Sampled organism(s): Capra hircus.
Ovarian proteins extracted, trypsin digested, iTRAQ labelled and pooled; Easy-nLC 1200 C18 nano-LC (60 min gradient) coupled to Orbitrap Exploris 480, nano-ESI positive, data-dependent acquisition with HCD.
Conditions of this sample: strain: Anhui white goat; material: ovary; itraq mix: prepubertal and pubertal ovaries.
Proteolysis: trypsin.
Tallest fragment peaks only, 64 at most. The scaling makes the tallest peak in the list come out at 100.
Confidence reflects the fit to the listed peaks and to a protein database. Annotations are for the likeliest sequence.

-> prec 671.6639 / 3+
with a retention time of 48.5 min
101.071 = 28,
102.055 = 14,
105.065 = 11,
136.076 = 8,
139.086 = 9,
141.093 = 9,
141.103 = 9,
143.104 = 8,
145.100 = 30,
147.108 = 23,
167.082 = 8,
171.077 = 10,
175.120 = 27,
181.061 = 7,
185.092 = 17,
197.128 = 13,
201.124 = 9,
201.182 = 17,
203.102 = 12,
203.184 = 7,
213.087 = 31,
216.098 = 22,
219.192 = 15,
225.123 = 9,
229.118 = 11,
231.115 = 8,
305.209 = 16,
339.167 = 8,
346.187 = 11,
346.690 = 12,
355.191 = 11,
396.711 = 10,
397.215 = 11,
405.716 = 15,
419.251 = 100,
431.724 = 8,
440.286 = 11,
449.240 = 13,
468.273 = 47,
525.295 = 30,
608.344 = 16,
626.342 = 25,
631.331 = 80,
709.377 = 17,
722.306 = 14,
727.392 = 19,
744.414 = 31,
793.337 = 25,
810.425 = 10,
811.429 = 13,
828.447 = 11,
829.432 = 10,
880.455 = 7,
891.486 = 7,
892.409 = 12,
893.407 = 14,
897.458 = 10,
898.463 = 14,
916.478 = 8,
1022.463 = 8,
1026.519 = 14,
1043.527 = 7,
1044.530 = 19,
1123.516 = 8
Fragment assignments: 175.120 = y1 +R | 722.306 = y5 | 793.337 = y6 +A | 892.409 = y7 +V | 419.251 = b1 +[iTRAQ8plex]-N | 631.331 = b3 +PD | 744.414 = b4 +I | 891.486 = b5 +F | 727.392 = b4-NH3 | 102.055 = imm. E | 305.209 = intact tag
Match: [iTRAQ8plex]-NPDIFTEVANC[Carbamidomethyl]C[Carbamidomethyl]IR - 99%
Modified residues: an iTRAQ 8-plex tag on the N-terminus, carbamidomethylation on C11 and carbamidomethylation on C12
Formula: C78[13C]7H137N24[15N]O27S2
Precursor error: -3.2 ppm
Cleavages seen: 8 of 13
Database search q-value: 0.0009
Protein: HECT-type E3 ubiquitin transferase (HUWE1, A0A452FFI7)
Protein positions: 1851-1864
Organism: Capra hircus
Observed mass: 2011.970 Da
Residues whose order the peaks leave open: P2-D3, T6-E7, N10-I13